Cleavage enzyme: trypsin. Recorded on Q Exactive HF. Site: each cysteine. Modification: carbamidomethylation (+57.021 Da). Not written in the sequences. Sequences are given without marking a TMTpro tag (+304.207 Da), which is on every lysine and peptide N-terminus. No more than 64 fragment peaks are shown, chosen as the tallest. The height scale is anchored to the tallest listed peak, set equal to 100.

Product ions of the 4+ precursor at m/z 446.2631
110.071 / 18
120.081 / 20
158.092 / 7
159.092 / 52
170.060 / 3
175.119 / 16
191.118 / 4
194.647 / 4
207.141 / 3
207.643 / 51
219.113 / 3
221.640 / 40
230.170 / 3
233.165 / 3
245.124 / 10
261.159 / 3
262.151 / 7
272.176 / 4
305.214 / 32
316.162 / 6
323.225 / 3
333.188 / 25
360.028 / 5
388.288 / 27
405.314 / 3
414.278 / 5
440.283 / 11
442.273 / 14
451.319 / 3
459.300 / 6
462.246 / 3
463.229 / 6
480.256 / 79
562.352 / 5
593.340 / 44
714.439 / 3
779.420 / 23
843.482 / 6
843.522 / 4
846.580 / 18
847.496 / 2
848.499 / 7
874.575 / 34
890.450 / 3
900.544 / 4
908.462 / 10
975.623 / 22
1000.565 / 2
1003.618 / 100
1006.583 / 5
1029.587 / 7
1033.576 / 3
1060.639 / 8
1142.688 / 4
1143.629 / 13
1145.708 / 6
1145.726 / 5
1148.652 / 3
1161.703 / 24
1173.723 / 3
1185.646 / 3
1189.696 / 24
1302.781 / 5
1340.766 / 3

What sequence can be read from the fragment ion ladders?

With m/z 446.2631 and charge 4+, the precursor has a neutral mass of 1781.023 Da.

y series (read from the C-terminus; start 19.018, water plus a proton):
y1 175.119: +156.101 = R
y2 262.151: +87.032 = S
y3 333.188: +71.037 = A
y4 480.256: +147.068 = F
y5 593.340: +113.084 = L/I
y6 779.420: +186.080 = W
y7 908.462: +129.042 = E
y8 1340.766: +432.304 = K(+304.21)
Final y -> MH+: 441.26 = H with the terminal +304.21

b series | from N-terminus | start H+ (1.007):
b1 442.273: +441.266 = H with the terminal +304.21
b2 874.575: +432.302 = K(+304.21)
b3 1003.618: +129.043 = E
b4 1189.696: +186.078 = W
b5 1302.781: +113.085 = L/I

Spectrum assigned to HKEWLFASR (calc. 1781.023 Da). Note that the steps do not separate L from I.

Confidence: near certain, 99%
Peak labels:
175.119 y1 +R
262.151 y2 +S
333.188 y3 +A
480.256 y4 +F
593.340 y5 +L
779.420 y6 +W
908.462 y7 +E
1340.766 y8 +K
442.273 b1 +H
221.640 b1²⁺
874.575 b2 +K
1003.618 b3 +E
1189.696 b4 +W
1302.781 b5 +L
158.092 y1-NH3
245.124 y2-NH3
316.162 y3-NH3
462.246 y4-H2O
463.229 y4-NH3
890.450 y7-H2O
414.278 a1
846.580 a2
975.623 a3
1161.703 a4
191.118 int FA-CO
219.113 int FA
233.165 int LF-CO
261.159 int LF
562.352 int KE
110.071 imm(H)
120.081 imm(F)
159.092 imm(W)
305.214 tag ion